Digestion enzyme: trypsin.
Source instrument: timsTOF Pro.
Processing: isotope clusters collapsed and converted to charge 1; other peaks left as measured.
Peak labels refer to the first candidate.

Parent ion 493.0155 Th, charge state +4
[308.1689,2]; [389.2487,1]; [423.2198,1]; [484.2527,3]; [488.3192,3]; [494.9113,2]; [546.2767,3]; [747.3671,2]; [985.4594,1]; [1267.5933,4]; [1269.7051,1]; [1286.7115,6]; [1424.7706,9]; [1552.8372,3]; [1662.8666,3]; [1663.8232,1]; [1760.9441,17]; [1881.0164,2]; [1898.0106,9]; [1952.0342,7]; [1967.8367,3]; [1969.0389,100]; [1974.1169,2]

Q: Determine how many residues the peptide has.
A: Residues: 16.

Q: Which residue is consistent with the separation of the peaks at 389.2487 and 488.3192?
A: With a residue mass of 99.0684, valine (V) matches the gap of 99.0705.

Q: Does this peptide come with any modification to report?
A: Yes, this peptide has hydroxyisobutyrylation on K12.

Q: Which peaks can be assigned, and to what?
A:
m/z 389.2487: y(3)
m/z 488.3192: y(4)
m/z 1286.7115: y(10)
m/z 1760.9441: y(14)
m/z 1898.0106: y(15)
m/z 308.1689: b(3)
m/z 546.2767: b(5)
m/z 1267.5933: b(11)
m/z 1269.7051: y(10)-NH3
m/z 1663.8232: b(14)-H2O
m/z 1969.0389: precursor

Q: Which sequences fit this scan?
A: AHVTHHSRPEDK[+86.0368]VTLR
Estimated confidence: 85%
Next best: nothing close

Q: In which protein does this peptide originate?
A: H-2 class I histocompatibility antigen, K-Q alpha chain (H2-K1, P14428), residues 168 to 183; the same sequence is also encoded elsewhere (other genes: 1).

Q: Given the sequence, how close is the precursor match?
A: Calc. m/z 493.0145, error +2.0 ppm.